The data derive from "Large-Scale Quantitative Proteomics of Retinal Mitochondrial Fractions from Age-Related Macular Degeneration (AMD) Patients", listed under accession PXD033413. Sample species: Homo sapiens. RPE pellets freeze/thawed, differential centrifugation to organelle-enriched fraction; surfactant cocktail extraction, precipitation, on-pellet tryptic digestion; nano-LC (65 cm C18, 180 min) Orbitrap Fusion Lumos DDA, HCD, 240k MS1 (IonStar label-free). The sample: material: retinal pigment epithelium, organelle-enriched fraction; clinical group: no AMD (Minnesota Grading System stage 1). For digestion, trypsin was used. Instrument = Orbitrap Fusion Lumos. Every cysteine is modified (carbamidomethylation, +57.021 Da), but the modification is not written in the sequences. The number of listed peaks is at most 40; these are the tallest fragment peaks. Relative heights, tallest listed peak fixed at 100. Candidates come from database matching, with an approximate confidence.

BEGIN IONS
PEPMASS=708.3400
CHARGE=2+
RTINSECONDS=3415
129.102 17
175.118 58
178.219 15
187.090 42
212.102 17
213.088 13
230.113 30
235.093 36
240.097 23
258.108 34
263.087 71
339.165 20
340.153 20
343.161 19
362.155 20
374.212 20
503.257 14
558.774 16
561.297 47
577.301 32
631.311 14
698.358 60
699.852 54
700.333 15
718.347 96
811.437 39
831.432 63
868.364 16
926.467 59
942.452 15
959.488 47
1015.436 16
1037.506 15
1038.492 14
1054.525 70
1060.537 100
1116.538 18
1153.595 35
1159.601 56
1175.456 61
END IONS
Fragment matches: 175.118 (y1); 235.093 (a2); 263.087 (b2); 343.161 (internal VQD); 362.155 (b3); 561.297 (y5); 577.301 (y10++); 698.358 (y6); 811.437 (y7); 926.467 (y8); 1037.506 (y9-NH3); 1054.525 (y9); 1153.595 (y10)
Match: MMVQDLHSALDR
Confidence: almost certain
Lower-ranked matches: none
Molecular formula: C58H98N18O19S2 | Theoretical neutral mass: 1414.6697 Da | Mass error: -3.0 ppm | Intensity explained: 39% | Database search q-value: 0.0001 | From protein: Phosphatidylinositol 4-kinase alpha (PI4KA, P42356) | Position in protein: 1172-1183 | Order not fixed by the main ion series: S8-D11